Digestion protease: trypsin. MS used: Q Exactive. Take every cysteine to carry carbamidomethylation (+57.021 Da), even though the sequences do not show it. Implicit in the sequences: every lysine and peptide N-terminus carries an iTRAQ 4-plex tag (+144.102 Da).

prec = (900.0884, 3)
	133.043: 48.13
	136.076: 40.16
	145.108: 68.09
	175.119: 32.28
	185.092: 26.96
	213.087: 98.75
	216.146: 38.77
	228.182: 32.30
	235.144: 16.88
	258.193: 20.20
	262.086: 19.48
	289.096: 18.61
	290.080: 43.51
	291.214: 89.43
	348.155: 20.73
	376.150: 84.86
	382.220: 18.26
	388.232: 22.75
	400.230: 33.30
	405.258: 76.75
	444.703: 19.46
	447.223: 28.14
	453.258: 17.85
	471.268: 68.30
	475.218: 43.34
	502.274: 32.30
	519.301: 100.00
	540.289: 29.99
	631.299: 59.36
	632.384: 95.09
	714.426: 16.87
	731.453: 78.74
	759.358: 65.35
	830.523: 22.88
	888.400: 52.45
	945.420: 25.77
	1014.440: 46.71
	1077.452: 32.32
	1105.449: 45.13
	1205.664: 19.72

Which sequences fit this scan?
APSACQEGCVCEPDYVVLNNK, probability 0.99

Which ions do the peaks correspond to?
133.043	immonium C(cam)
136.076	immonium Y
145.108	whole tag
185.092	int(PS)
213.087	int(PD)
216.146	b1
262.086	int(CE-CO)
289.096	int(CQ)
290.080	int(CE)
291.214	y1
376.150	int(PDY)
382.220	b3-H2O
388.232	y2-NH3
400.230	b3
405.258	y2
453.258	b4-H2O
471.268	b4
475.218	int(PDYV)
502.274	y3-NH3
519.301	y3
631.299	b5
632.384	y4
714.426	y5-NH3
731.453	y5
759.358	b6
830.523	y6
888.400	b7
945.420	b8
1077.452	a9
1105.449	b9
1205.664	y9

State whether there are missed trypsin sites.
No.

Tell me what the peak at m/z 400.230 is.
Identity of m/z 400.230: b3 - the first 3 residues (APS), charge 1+.

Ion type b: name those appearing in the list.
b1, b3, b4, b5, b6, b7, b8 and b9.